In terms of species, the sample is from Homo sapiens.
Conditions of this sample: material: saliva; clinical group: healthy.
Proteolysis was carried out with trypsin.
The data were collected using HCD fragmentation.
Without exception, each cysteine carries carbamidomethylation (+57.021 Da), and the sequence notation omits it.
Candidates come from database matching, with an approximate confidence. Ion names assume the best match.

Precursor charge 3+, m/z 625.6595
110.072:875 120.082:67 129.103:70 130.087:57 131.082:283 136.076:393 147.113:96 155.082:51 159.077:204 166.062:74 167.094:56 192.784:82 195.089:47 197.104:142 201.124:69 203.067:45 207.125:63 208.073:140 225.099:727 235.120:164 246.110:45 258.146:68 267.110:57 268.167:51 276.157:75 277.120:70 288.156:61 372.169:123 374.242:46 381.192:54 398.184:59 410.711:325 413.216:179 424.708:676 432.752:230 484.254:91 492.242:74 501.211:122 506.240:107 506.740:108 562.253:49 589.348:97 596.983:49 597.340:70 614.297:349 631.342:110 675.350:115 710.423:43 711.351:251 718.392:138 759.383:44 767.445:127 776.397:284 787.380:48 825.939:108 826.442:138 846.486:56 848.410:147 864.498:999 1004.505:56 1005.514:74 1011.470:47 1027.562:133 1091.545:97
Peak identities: [(147.113, "y1 +K"), (276.157, "y2 +Q[Deamidated]"), (413.216, "y3 +H"), (484.254, "y4 +A"), (597.340, "y5 +L"), (710.423, "y6 +L"), (767.445, "y7 +G"), (864.498, "y8 +P"), (432.752, "y8²⁺"), (1027.562, "y9 +Y"), (631.342, "y11²⁺ +PH"), (825.939, "y14²⁺ +FEL"), (225.099, "b2 +SH"), (372.169, "b3 +F"), (501.211, "b4 +E"), (614.297, "b5 +L"), (711.351, "b6 +P"), (848.410, "b7 +H"), (424.708, "b7²⁺"), (1011.470, "b8 +Y"), (506.240, "b8²⁺"), (129.103, "y1-H2O"), (130.087, "y1-NH3"), (258.146, "y2-H2O"), (197.104, "a2"), (155.082, "int. PG"), (207.125, "int. PH-CO"), (235.120, "int. PH"), (267.110, "int. HQ[Deamidated]"), (268.167, "int. PGL"), (277.120, "int. FE"), (398.184, "int. PHY"), (589.348, "int. PGLLAH"), (110.072, "imm. H"), (120.082, "imm. F"), (136.076, "imm. Y"), (506.740, "b8²⁺ M+1"), (826.442, "y14²⁺ M+1")]
Ranking:
1. SHFELPHYPGLLAHQ[Deamidated]K - 99%
Modified residues: deamidation on Q15 | Chemical formula: C88H127N23O23 | Precursor mass error: +4.9 ppm | Share of listed intensity explained: 74% | Backbone bonds with an ion: 14 of 15 | From protein: Mucin-7 (MUC7, Q8TAX7) | Position in protein: 41-56 | Organism: Homo sapiens | Observed mass: 1873.957 Da | Residues the ladder does not order: S1-H2